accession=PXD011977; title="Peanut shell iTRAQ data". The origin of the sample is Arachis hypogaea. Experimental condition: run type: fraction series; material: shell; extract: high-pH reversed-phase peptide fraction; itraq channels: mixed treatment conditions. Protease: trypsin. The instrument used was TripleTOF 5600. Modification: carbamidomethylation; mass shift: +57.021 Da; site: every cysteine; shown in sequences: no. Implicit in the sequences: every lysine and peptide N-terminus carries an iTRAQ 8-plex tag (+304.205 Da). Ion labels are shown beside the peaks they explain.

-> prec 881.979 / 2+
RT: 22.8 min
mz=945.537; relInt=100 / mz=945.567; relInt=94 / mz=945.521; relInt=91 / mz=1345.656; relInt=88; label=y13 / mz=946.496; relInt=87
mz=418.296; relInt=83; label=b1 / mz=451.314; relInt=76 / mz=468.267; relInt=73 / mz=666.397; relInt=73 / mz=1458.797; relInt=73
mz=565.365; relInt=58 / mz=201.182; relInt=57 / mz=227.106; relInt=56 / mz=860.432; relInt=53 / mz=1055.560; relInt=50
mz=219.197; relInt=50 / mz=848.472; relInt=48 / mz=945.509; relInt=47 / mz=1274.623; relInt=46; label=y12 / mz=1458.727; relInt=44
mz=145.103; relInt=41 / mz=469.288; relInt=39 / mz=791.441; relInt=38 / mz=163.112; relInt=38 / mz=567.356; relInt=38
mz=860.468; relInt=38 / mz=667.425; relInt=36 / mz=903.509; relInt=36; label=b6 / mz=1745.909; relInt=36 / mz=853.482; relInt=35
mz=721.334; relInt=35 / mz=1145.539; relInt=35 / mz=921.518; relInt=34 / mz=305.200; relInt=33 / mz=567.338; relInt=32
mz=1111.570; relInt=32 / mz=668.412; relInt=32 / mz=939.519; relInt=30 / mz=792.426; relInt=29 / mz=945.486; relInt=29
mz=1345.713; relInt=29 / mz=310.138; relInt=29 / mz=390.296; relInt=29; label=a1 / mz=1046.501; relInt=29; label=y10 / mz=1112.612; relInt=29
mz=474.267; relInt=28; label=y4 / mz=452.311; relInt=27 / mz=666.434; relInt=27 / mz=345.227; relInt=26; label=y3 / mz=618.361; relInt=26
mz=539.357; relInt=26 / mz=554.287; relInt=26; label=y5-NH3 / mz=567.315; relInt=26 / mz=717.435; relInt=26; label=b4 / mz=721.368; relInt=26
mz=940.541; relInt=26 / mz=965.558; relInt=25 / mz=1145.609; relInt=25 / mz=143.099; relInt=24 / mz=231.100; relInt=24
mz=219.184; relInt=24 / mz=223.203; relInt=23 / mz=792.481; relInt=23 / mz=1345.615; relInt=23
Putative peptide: IAEVADTSTPEGLR
Assignment confidence: high
Calculated mass: 1761.9415 Da; Matched intensity: 16%; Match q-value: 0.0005; Neutral mass: 1761.943 Da; Order not shown by the fragments: E3-V4, A5-D6, T7-P10, G12-R14